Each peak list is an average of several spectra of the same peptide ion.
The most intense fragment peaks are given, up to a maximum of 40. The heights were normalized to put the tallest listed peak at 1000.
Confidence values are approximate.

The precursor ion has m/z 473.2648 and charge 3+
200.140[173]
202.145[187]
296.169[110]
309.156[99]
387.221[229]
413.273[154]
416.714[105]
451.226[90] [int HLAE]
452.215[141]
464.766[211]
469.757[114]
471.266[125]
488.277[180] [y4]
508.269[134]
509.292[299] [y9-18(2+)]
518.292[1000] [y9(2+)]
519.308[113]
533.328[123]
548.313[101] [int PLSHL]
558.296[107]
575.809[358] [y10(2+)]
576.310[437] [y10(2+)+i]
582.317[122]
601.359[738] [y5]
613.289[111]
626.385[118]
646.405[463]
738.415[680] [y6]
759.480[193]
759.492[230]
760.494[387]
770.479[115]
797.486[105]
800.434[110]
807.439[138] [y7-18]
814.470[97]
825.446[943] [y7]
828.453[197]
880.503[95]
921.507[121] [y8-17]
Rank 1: GPLDPLSHLAELR
Reliability: 99%
Intensity explained: 53%
Order not shown by the fragments: G1-L3, P5-L6, A10-R13

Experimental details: The sample was prepared from Zea mays. Acquired with CID fragmentation.